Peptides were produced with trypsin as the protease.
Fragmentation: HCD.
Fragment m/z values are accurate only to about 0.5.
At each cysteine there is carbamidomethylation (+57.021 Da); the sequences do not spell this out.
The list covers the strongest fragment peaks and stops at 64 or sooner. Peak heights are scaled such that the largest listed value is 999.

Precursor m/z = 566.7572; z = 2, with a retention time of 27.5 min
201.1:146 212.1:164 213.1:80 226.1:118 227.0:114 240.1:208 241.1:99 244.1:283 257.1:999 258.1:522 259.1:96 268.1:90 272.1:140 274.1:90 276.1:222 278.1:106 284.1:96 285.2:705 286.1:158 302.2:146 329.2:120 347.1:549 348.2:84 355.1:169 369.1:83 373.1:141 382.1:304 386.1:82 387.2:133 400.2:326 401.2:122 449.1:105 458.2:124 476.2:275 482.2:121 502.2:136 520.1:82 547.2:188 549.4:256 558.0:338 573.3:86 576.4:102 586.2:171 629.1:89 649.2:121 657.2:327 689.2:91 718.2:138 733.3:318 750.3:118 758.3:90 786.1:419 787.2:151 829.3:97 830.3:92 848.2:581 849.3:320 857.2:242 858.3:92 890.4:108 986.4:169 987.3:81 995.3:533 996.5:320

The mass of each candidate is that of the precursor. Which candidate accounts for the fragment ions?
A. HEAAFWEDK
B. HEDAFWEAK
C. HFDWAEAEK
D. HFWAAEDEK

Final answer: C, HFDWAEAEK. Matches (b and y ions) = 2 for A, 7 for B, 16 for C and 7 for D.

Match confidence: almost certain, 99%
Marked peaks: 257.1 (a2), 285.2 (b2), 848.2 (y7), 347.1 (y3), 995.3 (y8), 786.1 (b6), 558.0 (precursor-H2O++), 657.2 (b5), 400.2 (b3), 849.3 (y7 isotope), 996.5 (y8 isotope), 733.3 (y6), 382.1 (b3-H2O), 476.2 (y4), 276.1 (y2), 547.2 (y5), 586.2 (b4), 986.4 (b8), 787.2 (b6 isotope), 458.2 (y4-H2O), 401.2 (b3 isotope), 274.1 (y5++), 758.3 (a6), 987.3 (b8 isotope)